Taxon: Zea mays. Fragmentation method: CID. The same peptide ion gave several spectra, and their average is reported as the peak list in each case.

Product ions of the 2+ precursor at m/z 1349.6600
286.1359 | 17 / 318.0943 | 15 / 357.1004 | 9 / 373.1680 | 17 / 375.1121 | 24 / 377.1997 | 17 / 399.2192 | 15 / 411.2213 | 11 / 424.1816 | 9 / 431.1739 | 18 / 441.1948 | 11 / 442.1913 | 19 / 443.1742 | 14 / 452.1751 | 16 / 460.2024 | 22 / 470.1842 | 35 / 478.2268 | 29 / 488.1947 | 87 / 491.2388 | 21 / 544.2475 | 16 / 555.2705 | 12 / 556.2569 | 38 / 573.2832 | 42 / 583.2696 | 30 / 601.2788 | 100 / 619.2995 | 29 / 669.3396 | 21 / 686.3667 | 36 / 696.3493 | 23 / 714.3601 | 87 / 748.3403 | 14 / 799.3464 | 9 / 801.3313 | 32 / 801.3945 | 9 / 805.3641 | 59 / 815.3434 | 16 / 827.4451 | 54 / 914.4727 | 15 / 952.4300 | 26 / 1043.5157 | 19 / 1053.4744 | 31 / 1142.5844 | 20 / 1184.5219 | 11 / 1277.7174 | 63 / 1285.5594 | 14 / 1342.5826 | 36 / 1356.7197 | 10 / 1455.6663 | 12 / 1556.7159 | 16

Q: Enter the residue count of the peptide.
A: Peptide length = 25 residues.

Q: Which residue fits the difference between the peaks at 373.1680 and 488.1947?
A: Between the peaks lies a gap of 115.0267, matching aspartate (D), for which the residue mass is 115.0269.

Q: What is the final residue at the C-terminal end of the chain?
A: The residue is lysine (K).

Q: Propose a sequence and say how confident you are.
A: LGDSDLLISEVTLGTMTFGEQNTEK
Chance of being right: 99%
Close rivals: -

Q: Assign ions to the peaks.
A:
b_3	286.14
DSD internal	318.09
b_4	373.17
GDSD internal	375.11
y_3	377.20
DSDL internal	431.17
a_5	460.20
b_5-H2O	470.18
b_5	488.19
y_4	491.24
a_6	573.28
b_6-H2O	583.27
b_6	601.28
y_5	619.30
a_7	686.37
b_7-H2O	696.35
b_7	714.36
y_6	748.34
y_7	805.36
b_8	827.45
b_9	914.47
y_8	952.43
b_10	1043.52
y_9	1053.47
b_11	1142.58
y_10	1184.52
y_11	1285.56
y_12	1342.58
b_13	1356.72
y_13	1455.67
y_14	1556.72

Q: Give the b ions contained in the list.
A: b3, b4, b5, b6, b7, b8, b9, b10, b11 and b13.

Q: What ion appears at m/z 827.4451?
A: Ion: b_8. m/z: 827.4451. Corresponds to the first 8 residues (LGDSDLLI), charge 1+.

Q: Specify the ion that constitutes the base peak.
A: For m/z 601.2788, the assignment is b_6: the first 6 residues (LGDSDL), charge 1+.

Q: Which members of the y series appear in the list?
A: y3, y4, y5, y6, y7, y8, y9, y10, y11, y12, y13 and y14.